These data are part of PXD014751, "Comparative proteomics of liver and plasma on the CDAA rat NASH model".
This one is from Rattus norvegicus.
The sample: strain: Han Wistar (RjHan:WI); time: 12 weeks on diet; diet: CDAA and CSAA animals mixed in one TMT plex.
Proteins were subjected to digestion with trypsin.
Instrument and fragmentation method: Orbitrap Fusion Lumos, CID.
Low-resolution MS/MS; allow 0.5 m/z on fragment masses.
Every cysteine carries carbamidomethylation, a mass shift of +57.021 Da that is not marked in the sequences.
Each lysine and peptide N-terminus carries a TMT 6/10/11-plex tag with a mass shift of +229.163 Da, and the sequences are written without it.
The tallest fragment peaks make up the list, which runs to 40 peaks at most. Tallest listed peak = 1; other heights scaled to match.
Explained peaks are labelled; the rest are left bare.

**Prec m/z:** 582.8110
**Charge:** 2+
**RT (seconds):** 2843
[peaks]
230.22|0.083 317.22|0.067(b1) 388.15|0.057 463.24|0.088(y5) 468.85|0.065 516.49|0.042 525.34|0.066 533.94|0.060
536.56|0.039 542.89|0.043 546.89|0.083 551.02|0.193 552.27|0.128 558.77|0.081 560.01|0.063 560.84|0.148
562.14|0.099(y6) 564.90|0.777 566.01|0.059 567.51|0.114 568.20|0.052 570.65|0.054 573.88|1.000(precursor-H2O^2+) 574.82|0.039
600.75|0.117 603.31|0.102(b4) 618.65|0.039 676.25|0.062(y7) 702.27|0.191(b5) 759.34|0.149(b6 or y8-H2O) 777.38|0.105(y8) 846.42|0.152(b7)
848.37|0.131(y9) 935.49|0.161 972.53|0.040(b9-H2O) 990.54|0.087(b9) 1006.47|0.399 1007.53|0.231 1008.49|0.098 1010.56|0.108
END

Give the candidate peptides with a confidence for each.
{"SATNVGSSGR": 0.99}

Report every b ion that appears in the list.
b1, b4, b5, b7 and b9.

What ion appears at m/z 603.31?
m/z: 603.31 | Ion: b4 | Description: the first 4 residues (SATN), charge 1+

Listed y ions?
y5, y6, y7, y8 and y9.